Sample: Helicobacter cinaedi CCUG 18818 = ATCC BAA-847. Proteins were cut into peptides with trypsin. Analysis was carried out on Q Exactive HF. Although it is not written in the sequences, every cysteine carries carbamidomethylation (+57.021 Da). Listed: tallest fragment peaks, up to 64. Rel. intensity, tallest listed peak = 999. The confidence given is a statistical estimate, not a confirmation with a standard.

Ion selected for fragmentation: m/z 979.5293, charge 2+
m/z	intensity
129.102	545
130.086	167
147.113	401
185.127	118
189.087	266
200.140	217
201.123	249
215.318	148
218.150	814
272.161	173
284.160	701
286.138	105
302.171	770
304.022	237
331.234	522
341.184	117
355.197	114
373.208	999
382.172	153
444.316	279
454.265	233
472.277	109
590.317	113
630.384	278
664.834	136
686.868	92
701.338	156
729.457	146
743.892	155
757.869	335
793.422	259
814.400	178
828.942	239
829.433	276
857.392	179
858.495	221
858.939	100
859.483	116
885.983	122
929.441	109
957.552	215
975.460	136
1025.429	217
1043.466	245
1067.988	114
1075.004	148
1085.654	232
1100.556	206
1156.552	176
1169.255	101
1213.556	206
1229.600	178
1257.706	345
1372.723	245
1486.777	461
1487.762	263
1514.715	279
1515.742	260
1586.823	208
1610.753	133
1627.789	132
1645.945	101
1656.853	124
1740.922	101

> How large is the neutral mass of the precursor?
The value is 1957.044 Da, the product of (m/z − 1.00728) and 2.

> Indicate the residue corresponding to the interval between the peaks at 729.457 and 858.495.
The residue matching the gap of 129.038 is glutamate (E), residue mass 129.043.

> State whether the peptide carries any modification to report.
No modifications to list.

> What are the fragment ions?
  147.113 y1
  218.150 y2
  331.234 y3
  444.316 y4
  630.384 y6
  729.457 y7
  858.495 y8
  957.552 y9
  1085.654 y10
  1257.706 y12
  1372.723 y13
  686.868 y13(2+)
  1486.777 y14
  743.892 y14(2+)
  793.422 y15(2+)
  1656.853 y16
  828.942 y16(2+)
  189.087 b2
  302.171 b3
  373.208 b4
  472.277 b5
  701.338 b7
  1100.556 b11
  1229.600 b12
  664.834 b13(2+)
  1514.715 b15
  757.869 b15(2+)
  1627.789 b16
  814.400 b16(2+)
  1740.922 b17
  129.102 y1-H2O
  130.086 y1-NH3
  200.140 y2-H2O
  201.123 y2-NH3
  284.160 b3-H2O
  355.197 b4-H2O
  454.265 b5-H2O
  185.127 internal IA
  272.161 internal SIA
  286.138 internal VAD

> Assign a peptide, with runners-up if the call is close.
TSIAVNDGDKVEVADIIAK
Reliability: very strong
Alternative assignments: none in contention